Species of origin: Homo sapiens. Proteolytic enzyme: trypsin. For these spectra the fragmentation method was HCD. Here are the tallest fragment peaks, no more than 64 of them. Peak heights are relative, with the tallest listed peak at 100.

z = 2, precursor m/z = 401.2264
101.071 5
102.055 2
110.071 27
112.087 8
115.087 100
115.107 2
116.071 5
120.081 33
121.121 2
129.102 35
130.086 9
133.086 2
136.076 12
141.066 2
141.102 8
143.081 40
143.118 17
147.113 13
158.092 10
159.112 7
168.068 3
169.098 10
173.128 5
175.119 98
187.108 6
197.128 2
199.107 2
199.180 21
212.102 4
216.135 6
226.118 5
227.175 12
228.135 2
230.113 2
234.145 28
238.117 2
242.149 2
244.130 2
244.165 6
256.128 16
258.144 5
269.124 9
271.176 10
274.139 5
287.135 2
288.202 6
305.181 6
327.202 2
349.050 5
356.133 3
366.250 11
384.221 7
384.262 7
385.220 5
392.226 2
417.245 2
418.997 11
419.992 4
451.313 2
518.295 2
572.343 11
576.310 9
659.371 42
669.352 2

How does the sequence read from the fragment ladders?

A precursor at m/z 401.2264 with charge 2+ means a neutral mass of 800.438 Da.

Beginning at water plus a proton (19.018), read the y ions from the C-terminus:
y1 147.113: +128.095 = K
y2 234.145: +87.032 = S
y3 305.181: +71.036 = A
y ion 572.343: +267.162 = an open gap
y ion 659.371: +87.028 = S
Last y ion to MH+: 142.07 = tentatively A + A

b series, N-terminal residue first, counted from a proton (1.007):
b ion 143.081: +142.074 = tentatively A + A
b ion 230.113: +87.032 = S
b ion 287.135: +57.022 = G

The complement of y 305.181 lies 210.14 from b 287.135: a gap consistent with L/I + P

Reading, N- to C-terminus: (142.074 Da)SG(210.14 Da)ASK (unresolved stretches are given as masses).

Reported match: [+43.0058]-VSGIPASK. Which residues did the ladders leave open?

142.074 Da is [+43.0058]-V, whose residues add up to 142.074.
210.14 Da is IP, whose residues add up to 210.137.
Total: 800.439 Da calculated, 800.438 Da from the precursor.

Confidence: 0.99
Peak annotations: a1 115.087 | y1-H2O 129.102 | y1-NH3 130.086 | b1 143.081 | y1 147.113 | b2-H2O 212.102 | y2-H2O 216.135 | b2 230.113 | y2 234.145 | internal-PAS-H2O 238.117 | internal-PAS 256.128 | internal-SGI 258.144 | b3-H2O 269.124 | b3 287.135 | y3 305.181 | y4-H2O 384.221 | precursor-H2O 2+ 392.226 | y6 572.343 | y7 659.371